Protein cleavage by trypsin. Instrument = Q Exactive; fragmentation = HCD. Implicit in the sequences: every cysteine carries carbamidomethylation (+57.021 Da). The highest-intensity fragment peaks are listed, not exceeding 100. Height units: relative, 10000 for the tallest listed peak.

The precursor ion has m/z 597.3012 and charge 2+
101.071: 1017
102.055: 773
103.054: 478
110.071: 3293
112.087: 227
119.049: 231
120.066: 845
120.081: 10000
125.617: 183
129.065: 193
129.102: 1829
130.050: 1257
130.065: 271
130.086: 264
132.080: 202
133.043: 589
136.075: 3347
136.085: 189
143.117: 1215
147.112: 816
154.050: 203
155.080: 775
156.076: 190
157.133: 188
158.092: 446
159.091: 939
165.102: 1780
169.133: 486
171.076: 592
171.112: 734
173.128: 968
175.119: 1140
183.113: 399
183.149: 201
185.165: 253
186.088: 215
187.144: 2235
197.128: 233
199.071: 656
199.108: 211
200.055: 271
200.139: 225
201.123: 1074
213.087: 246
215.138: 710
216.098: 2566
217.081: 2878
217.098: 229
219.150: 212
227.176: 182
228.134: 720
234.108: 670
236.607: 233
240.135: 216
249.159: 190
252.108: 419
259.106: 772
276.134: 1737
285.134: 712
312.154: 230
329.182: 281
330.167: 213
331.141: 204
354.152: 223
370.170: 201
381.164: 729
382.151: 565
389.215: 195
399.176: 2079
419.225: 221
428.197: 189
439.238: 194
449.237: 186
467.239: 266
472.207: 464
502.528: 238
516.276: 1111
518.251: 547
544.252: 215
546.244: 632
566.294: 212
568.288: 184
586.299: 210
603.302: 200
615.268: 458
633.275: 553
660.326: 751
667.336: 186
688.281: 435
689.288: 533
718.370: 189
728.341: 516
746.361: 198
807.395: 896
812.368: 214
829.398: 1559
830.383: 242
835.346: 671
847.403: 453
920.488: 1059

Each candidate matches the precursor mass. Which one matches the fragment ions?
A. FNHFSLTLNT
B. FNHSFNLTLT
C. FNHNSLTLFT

Choice A, FNHFSLTLNT.

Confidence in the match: near certain, 99%
Explained peaks:
102.06  y1-H2O
110.07  H immonium
120.07  y1
120.08  F immonium
173.13  SL-CO internal
183.11  SL-H2O internal
187.14  LT-CO internal
197.13  LT-H2O internal
200.14  LN-CO internal
201.12  SL internal
215.14  LT internal
216.10  y2-H2O
217.08  y2-NH3
228.13  LN internal
234.11  y2
252.11  NH internal
285.13  HF internal
329.18  y3-H2O
330.17  y3-NH3
381.16  b3-H2O
382.15  b3-NH3
399.18  b3
449.24  FSLT internal
518.25  a4
546.24  b4
615.27  b5-H2O
633.28  b5
718.37  a6
746.36  b6
829.40  b7-H2O
830.38  b7-NH3
847.40  b7